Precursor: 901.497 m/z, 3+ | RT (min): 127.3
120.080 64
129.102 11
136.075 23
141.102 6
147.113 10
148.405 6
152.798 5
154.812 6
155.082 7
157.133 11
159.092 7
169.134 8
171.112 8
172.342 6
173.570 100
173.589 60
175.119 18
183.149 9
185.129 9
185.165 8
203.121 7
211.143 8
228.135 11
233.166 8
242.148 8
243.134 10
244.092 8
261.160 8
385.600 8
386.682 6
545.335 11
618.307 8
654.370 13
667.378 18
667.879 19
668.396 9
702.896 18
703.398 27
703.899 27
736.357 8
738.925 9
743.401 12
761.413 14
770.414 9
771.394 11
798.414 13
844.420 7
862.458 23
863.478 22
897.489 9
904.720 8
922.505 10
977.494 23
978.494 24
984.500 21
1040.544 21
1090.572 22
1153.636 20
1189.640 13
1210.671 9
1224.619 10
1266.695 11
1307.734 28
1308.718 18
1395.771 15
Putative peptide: [Gln->pyro-Glu]-QPEHPLILELLEPLLNVIQHSMR
Match probability: 90%
Mods: cyclisation to pyroglutamate on the N-terminus | Theoretical neutral mass: 2701.4625 Da | Protein match: Myb-binding protein 1A (Mybbp1a, Q7TPV4) | Position in protein: 838-860 | Species: Mus musculus | Measured neutral mass: 2701.469 Da | Residues the ladder does not order: Q1-I7, L8-E9, N16-V17, I18-M22
Ions assigned:
  175.119 y1
  654.370 y11^2+
  771.394 y6
  798.414 b7
  984.500 y8
  1040.544 b9
  1153.636 b10
  1210.671 y10
  1266.695 b11
  1307.734 y11
  1395.771 b12

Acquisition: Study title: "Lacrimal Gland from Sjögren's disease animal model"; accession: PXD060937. Source species: Mus musculus. The protein sample was treated with trypsin for digestion. Data were collected with HCD fragmentation on Orbitrap Fusion ETD.